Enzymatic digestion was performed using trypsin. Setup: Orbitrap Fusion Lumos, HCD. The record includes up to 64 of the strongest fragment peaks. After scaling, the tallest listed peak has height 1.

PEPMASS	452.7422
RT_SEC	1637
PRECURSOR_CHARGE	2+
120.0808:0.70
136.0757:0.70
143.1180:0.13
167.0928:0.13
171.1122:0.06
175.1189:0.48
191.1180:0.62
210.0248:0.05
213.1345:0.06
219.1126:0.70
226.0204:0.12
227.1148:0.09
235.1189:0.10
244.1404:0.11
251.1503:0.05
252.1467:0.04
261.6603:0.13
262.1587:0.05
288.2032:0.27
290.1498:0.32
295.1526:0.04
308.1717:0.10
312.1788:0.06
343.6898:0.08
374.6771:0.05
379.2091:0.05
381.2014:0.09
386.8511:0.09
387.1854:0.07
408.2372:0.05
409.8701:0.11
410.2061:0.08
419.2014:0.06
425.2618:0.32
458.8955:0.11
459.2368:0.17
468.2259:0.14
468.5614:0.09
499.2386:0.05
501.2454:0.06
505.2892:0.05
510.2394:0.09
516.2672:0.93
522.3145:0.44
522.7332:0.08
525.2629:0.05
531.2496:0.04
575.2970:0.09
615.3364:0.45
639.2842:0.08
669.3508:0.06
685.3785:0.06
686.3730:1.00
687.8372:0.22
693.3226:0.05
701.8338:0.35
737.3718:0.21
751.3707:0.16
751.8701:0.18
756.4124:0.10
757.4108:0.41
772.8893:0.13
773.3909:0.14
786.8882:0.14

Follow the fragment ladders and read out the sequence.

Precursor record: m/z 452.7422 | charge 2+ | neutral mass 903.470 Da.

y ladder (C-terminus first), start = water + proton (19.018):
y1 175.1189: +156.1011 = R
y2 312.1788: +137.0599 = H
y4 516.2672: +204.0884 = possibly F + G (order not shown)
y5 615.3364: +99.0692 = V
y6 686.3730: +71.0366 = A
y7 757.4108: +71.0378 = A
Remainder from the last y ion to MH+: 147.07 = F

In the b series, reading runs from the N-terminus and begins at a proton (1.007):
b2 219.1126: +218.1053 = possibly A + F (order not shown)
b3 290.1498: +71.0372 = A

Putting the steps together: FAAV<gap 204.0884>HR. This is not a full sequence.

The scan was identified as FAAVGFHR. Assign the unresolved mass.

204.0884 Da is GF, whose residues add up to 204.090.
Its calculated mass is 903.472 Da, and the precursor gives 903.470.

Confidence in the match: confident
Annotated peaks: 175.1189 y1 | 312.1788 y2 | 516.2672 y4 | 615.3364 y5 | 308.1717 y5++ | 686.3730 y6 | 343.6898 y6++ | 757.4108 y7 | 379.2091 y7++ | 219.1126 b2 | 290.1498 b3 | 295.1526 y2-NH3 | 499.2386 y4-NH3 | 669.3508 y6-NH3 | 575.2970 b6-H2O | 191.1180 a2 | 143.1180 int AV-CO | 171.1122 int AV | 120.0808 imm. F
Probable co-eluting peptide: SRHEEHERPPFVAYPHLR/5 at m/z 452.23, with 244.1404 b2 | 288.2032 y2 | 381.2014 b3 | 425.2618 y3 | 510.2394 b4 | 522.3145 y4 | 639.2842 b5 | 685.3785 y5 | 756.4124 y6